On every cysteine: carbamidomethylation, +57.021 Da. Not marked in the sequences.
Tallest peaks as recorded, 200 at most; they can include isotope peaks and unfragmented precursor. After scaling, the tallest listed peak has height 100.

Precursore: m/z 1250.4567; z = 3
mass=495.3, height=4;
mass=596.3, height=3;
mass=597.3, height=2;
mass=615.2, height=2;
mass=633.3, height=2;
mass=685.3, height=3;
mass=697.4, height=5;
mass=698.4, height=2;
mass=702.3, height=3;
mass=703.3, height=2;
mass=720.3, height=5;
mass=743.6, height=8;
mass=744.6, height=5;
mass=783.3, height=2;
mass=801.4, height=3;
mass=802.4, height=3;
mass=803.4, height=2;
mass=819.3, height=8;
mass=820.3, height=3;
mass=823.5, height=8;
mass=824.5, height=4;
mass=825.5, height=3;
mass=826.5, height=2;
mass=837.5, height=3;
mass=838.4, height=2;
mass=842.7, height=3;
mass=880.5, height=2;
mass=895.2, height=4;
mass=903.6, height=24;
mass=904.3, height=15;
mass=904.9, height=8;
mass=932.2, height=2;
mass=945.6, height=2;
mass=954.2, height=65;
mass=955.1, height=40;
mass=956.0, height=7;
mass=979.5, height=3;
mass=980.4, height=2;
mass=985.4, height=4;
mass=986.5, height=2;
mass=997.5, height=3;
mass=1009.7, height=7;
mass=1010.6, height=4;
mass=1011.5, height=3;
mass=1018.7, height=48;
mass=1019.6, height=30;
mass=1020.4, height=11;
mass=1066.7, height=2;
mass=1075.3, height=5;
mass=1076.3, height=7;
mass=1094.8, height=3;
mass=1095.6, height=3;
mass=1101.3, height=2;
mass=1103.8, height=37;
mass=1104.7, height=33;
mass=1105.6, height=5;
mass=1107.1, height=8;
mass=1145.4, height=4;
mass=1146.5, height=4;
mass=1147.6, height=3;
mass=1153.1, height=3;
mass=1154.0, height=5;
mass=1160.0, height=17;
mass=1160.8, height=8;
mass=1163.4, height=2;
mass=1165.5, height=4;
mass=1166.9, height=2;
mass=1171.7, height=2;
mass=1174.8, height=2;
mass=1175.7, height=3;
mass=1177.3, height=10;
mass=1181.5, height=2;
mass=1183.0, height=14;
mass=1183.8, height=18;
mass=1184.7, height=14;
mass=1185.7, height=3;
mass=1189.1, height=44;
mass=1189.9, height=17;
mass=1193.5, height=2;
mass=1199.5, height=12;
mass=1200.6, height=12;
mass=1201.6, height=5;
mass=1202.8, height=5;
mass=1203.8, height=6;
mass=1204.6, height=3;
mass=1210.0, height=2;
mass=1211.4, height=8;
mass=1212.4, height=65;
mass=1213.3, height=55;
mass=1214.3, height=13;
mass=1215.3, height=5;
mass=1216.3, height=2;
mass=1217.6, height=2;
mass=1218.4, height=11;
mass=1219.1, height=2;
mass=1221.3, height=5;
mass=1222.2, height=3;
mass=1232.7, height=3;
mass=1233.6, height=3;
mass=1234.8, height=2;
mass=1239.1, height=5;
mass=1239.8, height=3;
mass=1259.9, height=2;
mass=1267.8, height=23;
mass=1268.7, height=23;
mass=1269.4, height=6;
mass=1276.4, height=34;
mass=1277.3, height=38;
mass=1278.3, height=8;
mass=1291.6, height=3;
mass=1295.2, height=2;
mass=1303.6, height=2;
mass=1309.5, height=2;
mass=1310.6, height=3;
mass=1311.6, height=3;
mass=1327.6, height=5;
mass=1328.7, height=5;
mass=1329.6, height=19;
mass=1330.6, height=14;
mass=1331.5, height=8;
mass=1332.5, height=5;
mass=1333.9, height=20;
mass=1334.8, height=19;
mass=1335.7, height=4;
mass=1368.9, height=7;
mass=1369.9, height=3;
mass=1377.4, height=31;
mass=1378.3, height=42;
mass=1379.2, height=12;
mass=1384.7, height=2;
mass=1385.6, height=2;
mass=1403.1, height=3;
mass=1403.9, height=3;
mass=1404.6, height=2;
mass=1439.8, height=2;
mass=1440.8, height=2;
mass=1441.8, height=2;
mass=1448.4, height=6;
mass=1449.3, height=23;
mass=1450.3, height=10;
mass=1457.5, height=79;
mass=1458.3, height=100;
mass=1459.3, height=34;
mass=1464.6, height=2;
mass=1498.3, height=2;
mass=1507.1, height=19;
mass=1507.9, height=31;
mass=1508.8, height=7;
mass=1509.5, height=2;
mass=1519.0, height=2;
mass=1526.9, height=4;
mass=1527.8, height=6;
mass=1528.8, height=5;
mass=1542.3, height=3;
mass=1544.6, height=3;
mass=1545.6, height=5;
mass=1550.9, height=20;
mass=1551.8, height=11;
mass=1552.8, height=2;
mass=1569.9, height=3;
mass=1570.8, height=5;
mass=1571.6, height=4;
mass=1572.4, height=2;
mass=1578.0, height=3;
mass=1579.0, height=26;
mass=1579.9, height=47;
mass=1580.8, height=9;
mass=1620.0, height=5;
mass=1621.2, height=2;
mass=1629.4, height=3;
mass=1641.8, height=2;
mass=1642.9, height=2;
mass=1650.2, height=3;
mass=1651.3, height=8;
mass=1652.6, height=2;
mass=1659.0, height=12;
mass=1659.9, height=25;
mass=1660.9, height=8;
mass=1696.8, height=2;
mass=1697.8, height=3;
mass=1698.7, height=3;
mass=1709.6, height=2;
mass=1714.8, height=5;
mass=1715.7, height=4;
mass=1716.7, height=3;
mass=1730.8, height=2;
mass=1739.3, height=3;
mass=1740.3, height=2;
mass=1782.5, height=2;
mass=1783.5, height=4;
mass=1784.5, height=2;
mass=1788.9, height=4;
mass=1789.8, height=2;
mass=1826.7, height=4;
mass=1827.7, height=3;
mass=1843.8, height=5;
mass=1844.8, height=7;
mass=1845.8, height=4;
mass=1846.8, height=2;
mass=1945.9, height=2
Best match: VSSCCGSVCSDQGCGLETCCRPSCCQTTCCR
Confidence: 99%
Lower-ranked matches: none
Modifications: only the fixed ones
Molecular formula: C135H225N49O56S10
Calculated mass: 3748.3472 Da
Explained intensity: 31%
Species: Homo sapiens
Order not shown by the fragments: V1-C4, G6-V8, G15-L16, P22-S23, C25-T27, C29-R31
Explained peaks: 495.3 = y3; 596.3 = y4; 743.6 = y11²⁺; 819.3 = b8-H2O; 820.3 = b8-H2O isotope; 903.6 = y13²⁺; 954.2 = y14²⁺; 985.4 = y7; 986.5 = y7 isotope; 1018.7 = y15²⁺; 1103.8 = y17²⁺; 1145.4 = y8; 1183.8 = y18²⁺; 1199.5 = b11; 1212.4 = y19²⁺; 1276.4 = y20²⁺; 1327.6 = b12; 1328.7 = b12 isotope; 1329.6 = y10; 1330.6 = y10 isotope; 1333.9 = y21²⁺; 1377.4 = y22²⁺; 1457.5 = y23²⁺; 1544.6 = b14; 1579.0 = y26²⁺; 1659.0 = y27²⁺; 1714.8 = b16; 1715.7 = b16 isotope; 1843.8 = b17; 1844.8 = b17 isotope

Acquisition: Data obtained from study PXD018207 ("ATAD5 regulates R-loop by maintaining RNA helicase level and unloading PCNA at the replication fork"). Organism(s): Homo sapiens. Conditions of this sample: strain: HEK293T; material: nuclear extract; extract: Strep-Tactin pull-down. The protein sample was treated with trypsin for digestion. Instrument = Orbitrap Fusion Lumos; fragmentation = CID. The fragment scans are low resolution (about ±0.5 m/z).